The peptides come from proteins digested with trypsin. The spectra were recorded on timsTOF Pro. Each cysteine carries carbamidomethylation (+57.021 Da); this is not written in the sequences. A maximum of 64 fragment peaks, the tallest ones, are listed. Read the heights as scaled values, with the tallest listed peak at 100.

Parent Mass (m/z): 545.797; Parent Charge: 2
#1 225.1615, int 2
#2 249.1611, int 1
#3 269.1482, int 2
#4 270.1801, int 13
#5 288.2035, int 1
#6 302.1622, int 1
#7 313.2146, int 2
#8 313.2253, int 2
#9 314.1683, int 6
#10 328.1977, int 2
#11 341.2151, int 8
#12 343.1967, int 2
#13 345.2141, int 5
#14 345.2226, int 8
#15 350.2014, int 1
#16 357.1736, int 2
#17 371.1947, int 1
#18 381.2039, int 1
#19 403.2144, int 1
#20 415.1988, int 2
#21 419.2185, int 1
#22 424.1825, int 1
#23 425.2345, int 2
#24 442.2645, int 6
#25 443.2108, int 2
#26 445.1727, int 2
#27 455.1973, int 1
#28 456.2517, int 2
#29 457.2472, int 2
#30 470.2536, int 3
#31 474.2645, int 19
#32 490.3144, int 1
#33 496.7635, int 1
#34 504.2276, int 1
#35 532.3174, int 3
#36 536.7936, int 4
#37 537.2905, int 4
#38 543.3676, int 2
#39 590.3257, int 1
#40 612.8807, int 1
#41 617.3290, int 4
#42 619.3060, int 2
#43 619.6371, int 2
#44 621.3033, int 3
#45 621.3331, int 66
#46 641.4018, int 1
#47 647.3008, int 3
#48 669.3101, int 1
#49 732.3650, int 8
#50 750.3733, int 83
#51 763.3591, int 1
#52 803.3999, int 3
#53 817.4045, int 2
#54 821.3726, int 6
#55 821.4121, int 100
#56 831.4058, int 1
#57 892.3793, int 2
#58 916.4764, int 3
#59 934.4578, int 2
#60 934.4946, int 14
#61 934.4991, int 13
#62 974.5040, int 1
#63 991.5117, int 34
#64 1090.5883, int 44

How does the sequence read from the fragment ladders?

The 2+ precursor ion, m/z 545.797, has neutral mass 1089.579 Da.

Here is the y series, read from the C-terminus and starting from water plus a proton (19.018):
y2 288.2035: +269.1857 = maybe L/I + R; order not shown
y3 345.2226: +57.0191 = G
y4 474.2645: +129.0419 = E
y5 621.3331: +147.0686 = F
y6 750.3733: +129.0402 = E
y7 821.4121: +71.0388 = A
y8 934.4991: +113.0870 = L/I
y9 991.5117: +57.0126 = G
Interval from the last y ion to the full peptide (MH+): 99.08 = V

Take a proton (1.007) as the start and read the b series from the N-terminus:
b(n) 270.1801: +269.1728 = maybe L/I + R; order not shown
b(n) 341.2151: +71.0350 = A
b(n) 470.2536: +129.0385 = E
b(n) 617.3290: +147.0754 = F
b(n) 803.3999: +186.0709 = maybe W, or A + D, or E + G; order not shown
b(n) 916.4764: +113.0765 = L/I
Difference between MH+ less water and the last b ion: 156.10 = R

The matched peptide is VGLAEFEGIR, calculated mass 1089.582 Da. These steps cannot tell L from I.

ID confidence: 99%
Identified fragments: y7+ at 821.4121; y6+ at 750.3733; y5+ at 621.3331; p+ at 1090.5883; y9+ at 991.5117; y4+ at 474.2645; y8+ at 934.4991; b3+ at 270.1801; b4+ at 341.2151; y6-H2O+ at 732.3650; y3+ at 345.2226; a5+ at 442.2645; int(LAE) at 314.1683; p-NH3++ at 537.2905; p-H2O++ at 536.7936; b6+ at 617.3290; b5+ at 470.2536; b8+ at 803.3999; b9+ at 916.4764; y3-NH3+ at 328.1977; y4-NH3+ at 457.2472; y4-H2O+ at 456.2517; y2+ at 288.2035; y5-H2O++ at 302.1622; y9-NH3+ at 974.5040